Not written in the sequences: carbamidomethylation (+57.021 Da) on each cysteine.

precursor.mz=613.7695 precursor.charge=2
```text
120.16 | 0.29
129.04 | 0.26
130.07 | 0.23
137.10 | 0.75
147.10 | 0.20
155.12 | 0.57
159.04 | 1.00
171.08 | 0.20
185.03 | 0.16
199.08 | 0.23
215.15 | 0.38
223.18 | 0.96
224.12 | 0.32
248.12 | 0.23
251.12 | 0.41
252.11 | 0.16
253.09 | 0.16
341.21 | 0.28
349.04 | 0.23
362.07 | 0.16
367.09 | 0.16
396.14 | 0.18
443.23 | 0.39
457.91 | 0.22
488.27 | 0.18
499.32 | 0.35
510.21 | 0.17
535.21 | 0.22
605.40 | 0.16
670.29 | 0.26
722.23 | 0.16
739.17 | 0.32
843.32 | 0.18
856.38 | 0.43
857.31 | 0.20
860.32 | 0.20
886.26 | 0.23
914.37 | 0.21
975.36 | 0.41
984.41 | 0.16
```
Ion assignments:
- y1, 155.12
- y2, 341.21
- y3, 488.27
- y6, 860.32
- y7^2+, 499.32
- b3, 367.09
- b4^2+, 248.12
- b6, 739.17
- b7, 886.26
- y1-H2O, 137.10
- y6-NH3, 843.32
- b3-H2O, 349.04
- b6-NH3, 722.23
- immonium F, 120.16
- immonium W, 159.04
Sequences that fit:
* NDHQEDFWK[+8.0142] (confident)
Molecular formula: C48[13C]6H71N13[15N]2O18 | Theoretical neutral mass: 1225.5243 Da | Precursor error: +0.1 ppm | Species: Homo sapiens | Measured neutral mass: 1225.524 Da

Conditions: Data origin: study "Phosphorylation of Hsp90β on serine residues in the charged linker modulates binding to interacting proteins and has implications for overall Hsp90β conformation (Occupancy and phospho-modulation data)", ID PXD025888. Derived from Homo sapiens. Instrument = Orbitrap Fusion. The fragment scans are low resolution (about ±0.5 m/z).